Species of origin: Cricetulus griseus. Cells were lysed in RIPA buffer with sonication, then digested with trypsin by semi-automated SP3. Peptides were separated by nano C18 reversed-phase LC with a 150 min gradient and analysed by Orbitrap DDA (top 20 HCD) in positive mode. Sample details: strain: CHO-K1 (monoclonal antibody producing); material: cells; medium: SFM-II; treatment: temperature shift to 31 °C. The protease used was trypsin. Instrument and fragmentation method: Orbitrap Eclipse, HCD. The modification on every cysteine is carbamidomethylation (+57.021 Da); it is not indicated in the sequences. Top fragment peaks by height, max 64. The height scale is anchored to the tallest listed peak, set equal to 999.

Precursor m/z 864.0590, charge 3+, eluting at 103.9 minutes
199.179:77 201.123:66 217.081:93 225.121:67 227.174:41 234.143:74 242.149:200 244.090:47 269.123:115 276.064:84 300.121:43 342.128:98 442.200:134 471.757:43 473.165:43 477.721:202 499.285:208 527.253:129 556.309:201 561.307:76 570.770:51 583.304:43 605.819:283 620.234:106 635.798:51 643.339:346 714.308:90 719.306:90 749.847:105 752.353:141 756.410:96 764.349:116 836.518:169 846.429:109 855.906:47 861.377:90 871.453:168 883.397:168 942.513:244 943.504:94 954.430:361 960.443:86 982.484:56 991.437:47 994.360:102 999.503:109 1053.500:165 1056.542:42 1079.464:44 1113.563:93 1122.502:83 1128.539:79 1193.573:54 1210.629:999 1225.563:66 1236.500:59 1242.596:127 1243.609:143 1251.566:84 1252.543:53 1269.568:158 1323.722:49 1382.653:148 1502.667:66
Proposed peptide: IQPEDMFVCDINEQDISGPPASK (0.99)
Elemental formula: C110H172N28O40S2
Share of listed intensity explained: 31%
Bond coverage: 12 of 22
Protein match: Methylthioribulose-1-phosphate dehydratase (Apip, G3GYY9)
Position in protein: 67-89
Stretches of unproven order: I1-Q2, P3-M6, C9-I11, D15-I16, P19-A21, S22-K23
Assignments: y2+ (234.143) | y5+ (499.285) | y6+ (556.309) | y7+ (643.339) | y9+ (871.453) | y10+ (999.503) | y11+ (1128.539) | y12+ (1242.596) | b2+ (242.149) | b6+ (714.308) | b7+ (861.377) | b8+ (960.443) | y10-NH3+ (982.484) | y12-NH3+ (1225.563) | b2-NH3+ (225.121) | internal PED (342.128) | internal PEDM (473.165) | internal PEDMF (620.234) | internal PEDMFV (719.306) | y12+ iso1 (1243.609)
Probably mixed in: HGLEVSEMAVSELPGNPNAVWTVR/3 at m/z 864.76, with y4+ (561.307) | b7+ (752.353) | b8+ (883.397) | y8+ (942.513) | b9+ (954.430) | b10+ (1053.500) | y11+ (1210.629) | b12+ (1269.568) | b13+ (1382.653)